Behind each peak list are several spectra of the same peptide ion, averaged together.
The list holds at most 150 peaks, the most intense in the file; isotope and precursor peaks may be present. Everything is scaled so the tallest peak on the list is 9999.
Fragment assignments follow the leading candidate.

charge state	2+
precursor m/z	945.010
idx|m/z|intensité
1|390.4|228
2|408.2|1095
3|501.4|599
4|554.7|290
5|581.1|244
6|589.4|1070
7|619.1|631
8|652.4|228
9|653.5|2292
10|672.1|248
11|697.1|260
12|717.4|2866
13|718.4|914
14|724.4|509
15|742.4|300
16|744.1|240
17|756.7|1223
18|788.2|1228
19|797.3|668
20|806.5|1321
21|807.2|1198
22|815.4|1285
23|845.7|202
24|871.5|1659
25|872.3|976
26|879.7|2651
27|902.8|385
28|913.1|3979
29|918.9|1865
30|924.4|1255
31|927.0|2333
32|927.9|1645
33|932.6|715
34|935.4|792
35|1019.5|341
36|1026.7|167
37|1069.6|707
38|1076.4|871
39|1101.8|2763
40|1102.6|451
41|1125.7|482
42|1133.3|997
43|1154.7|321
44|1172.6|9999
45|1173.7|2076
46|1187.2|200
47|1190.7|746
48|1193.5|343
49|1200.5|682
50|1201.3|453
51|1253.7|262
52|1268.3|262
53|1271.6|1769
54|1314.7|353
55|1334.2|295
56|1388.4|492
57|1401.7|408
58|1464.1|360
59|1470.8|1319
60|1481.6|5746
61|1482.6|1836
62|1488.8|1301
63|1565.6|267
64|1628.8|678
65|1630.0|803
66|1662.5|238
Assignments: 408.2 b3, 501.4 y4, 717.4 b6, 718.4 b6 iso1, 756.7 y7, 788.2 b7, 815.4 y15^2+, 1101.8 y10, 1133.3 b10, 1154.7 y11-18, 1172.6 y11, 1173.7 y11 iso1, 1190.7 b11, 1253.7 y12-18, 1271.6 y12 or b12-18, 1481.6 y14, 1482.6 y14 iso1, 1488.8 a14, 1628.8 y15, 1630.0 b15
Peptide call: M[Oxidation]IM[Oxidation]PLVATEDGVVQLIK, 99%
PTMs: oxidation on M1 and oxidation on M3; Calculated monoisotopic mass: 1888.0050 Da; Bonds covered: 8 of 16; Protein match: Acetyl-CoA carboxylase (cut6, P78820); Residues: 746-762; Taxon: Schizosaccharomyces pombe; Stretches of unproven order: M1-I2, P4-V6, T8-D10, Q14-L15, I16-K17

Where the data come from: The material is from Schizosaccharomyces pombe. Frag. method: CID. Low-resolution MS/MS; allow 0.5 m/z on fragment masses.